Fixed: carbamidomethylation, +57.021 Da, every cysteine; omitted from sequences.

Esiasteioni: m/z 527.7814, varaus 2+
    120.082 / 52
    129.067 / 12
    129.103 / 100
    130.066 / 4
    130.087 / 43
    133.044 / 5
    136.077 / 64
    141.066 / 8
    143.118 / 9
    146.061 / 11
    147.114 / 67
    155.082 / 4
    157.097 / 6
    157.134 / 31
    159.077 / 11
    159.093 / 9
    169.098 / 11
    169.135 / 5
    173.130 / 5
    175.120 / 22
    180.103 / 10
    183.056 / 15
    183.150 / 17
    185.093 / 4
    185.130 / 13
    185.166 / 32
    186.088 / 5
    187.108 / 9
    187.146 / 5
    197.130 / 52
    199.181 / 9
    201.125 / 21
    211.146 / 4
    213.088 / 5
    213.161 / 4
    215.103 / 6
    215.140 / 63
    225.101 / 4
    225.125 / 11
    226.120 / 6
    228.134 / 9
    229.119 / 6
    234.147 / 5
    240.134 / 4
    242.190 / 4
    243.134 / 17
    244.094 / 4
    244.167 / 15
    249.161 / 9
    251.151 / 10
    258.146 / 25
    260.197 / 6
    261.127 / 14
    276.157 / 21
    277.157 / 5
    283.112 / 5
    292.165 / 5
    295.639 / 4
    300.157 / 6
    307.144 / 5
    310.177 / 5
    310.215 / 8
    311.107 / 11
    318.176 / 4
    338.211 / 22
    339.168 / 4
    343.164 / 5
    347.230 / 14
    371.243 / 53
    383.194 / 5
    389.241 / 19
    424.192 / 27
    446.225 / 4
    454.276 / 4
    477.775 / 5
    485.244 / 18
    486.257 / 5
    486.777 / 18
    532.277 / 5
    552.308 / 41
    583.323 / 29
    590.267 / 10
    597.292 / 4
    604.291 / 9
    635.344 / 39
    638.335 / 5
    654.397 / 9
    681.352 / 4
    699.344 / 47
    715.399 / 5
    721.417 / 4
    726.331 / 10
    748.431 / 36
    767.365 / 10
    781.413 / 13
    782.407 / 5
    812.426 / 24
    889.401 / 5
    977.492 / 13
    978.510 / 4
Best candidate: ELIM(+15.99)YLEK
Chance of being right: 99%
Mods: oxidation on M4
Elemental formula: C48H79N9O15S
Share of listed intensity explained: 45%
Backbone bonds with an ion: 6 of 7
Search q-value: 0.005
Stretches of unproven order: E1-L2
Assigned peaks: y1 +K 147.114, y2 +E 276.157, y3 +L 389.241, y4 +Y 552.308, y5 +M(+15.99) 699.344, y6 +I 812.426, b2 +EL 243.134, y1-H2O 129.103, y1-NH3 130.087, y2-H2O 258.146, y5-CH4SO 635.344, y6-CH4SO 748.431, b2-H2O 225.125, b3-H2O 338.211, b4-H2O 485.244, a2 215.140, IM(+15.99)Y internal 424.192, immonium Y 136.077

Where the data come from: Organism of origin: Arabidopsis thaliana. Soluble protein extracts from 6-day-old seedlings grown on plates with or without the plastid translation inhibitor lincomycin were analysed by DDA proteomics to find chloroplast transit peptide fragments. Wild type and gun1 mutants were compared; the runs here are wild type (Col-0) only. Sample details: strain: Col-0; genotype: wild type; material: seedlings (cotyledons); treatment: lincomycin; time: 6 days after sowing; extract: soluble protein fraction. Digest: trypsin. The mass spectrometer was Q Exactive.